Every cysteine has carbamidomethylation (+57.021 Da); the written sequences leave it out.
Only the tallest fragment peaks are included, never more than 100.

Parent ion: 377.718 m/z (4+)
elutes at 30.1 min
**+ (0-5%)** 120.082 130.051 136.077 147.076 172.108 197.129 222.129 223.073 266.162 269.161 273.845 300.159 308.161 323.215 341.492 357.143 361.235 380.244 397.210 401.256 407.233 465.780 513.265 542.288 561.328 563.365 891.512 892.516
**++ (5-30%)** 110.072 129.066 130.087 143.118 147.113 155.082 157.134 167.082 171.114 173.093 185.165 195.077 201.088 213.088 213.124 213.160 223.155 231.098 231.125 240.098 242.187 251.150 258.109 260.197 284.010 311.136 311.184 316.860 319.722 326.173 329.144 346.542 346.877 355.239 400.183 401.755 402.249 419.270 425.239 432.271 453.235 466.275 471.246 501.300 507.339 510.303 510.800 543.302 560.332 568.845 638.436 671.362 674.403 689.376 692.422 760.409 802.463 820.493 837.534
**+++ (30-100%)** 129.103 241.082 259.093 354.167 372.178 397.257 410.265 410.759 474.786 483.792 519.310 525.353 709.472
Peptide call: EELVAEQAIKHLK (50%); alternatively EELVAEQALKHLK (50%)
Precursor neutral mass: 1506.843 Da
Peak labels (best match): 110.072 is immonium H, 129.103 is y1-H2O, 130.087 is y1-NH3, 143.118 is int. VA-CO, 147.113 is y1, 171.114 is int. VA, 173.093 is int. AE-CO, 185.165 is int. LV-CO, 201.088 is int. AE, 213.160 is int. LV, 223.155 is int. HL-CO, 231.098 is a2, 240.098 is int. EQ-H2O, 241.082 is b2-H2O, 242.187 is y2-H2O, 251.150 is int. HL, 258.109 is int. EQ, 259.093 is b2, 260.197 is y2, 266.162 is int. KH, 311.136 is int. AEQ-H2O, 319.722 is y5(2+), 329.144 is int. AEQ, 346.542 is y9(3+), 346.877 is y9(3+) isotope, 354.167 is b3-H2O, 355.239 is y6(2+), 372.178 is b3, 397.257 is y3, 400.183 is int. AEQA, 410.759 is y7-NH3(2+), 419.270 is y7(2+), 453.235 is b4-H2O, 471.246 is b4, 474.786 is y8-H2O(2+), 483.792 is y8(2+), 507.339 is y4-H2O, 510.303 is y9-H2O(2+), 510.800 is y9-NH3(2+), 519.310 is y9(2+), 525.353 is y4, 542.288 is b5, 560.332 is y10-NH3(2+), 568.845 is y10(2+), 638.436 is y5, 709.472 is y6, 837.534 is y7

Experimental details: Sample organism: Homo sapiens. Digested with trypsin. The peptide ions were fragmented by HCD.